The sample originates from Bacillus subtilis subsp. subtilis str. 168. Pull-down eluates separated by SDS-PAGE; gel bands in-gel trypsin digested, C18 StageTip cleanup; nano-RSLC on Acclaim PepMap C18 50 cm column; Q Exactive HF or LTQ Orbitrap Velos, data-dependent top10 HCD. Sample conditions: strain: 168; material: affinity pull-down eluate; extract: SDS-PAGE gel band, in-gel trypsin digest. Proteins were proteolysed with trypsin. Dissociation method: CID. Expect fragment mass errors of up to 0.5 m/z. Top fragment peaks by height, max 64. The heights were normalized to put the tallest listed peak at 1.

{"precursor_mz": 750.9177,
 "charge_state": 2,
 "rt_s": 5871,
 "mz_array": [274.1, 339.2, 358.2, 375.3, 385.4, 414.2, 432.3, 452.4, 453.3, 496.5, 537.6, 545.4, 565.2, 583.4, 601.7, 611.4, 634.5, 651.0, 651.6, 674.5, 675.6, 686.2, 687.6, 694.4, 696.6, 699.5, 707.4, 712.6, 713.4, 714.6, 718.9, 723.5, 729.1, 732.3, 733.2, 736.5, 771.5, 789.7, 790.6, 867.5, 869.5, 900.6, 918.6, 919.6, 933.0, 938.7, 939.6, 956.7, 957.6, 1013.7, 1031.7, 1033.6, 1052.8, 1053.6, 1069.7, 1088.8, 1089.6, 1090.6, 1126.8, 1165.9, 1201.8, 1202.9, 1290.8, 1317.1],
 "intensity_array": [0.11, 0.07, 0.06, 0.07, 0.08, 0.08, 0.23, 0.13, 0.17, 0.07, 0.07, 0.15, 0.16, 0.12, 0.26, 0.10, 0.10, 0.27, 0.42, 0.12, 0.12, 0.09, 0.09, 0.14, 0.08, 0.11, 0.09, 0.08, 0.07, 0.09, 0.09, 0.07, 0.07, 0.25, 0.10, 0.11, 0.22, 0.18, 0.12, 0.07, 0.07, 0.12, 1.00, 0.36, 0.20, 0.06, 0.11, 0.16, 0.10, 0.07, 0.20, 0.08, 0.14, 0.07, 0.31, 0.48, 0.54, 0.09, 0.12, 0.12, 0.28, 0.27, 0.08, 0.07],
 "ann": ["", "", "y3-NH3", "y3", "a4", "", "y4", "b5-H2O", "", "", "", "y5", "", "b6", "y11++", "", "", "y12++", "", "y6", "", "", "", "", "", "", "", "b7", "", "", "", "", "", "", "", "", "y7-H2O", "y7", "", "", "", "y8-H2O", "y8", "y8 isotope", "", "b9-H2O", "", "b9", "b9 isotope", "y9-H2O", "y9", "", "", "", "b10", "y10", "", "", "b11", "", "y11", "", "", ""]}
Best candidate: LSVLGIEDEIGTVR
Match confidence: almost certain, 99%
Formula: C65H113N17O23
Precursor error: +0.9 ppm
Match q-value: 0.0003
Organism: Bacillus subtilis
Observed mass: 1499.821 Da
Stretches of unproven order: L1-S2, T12-R14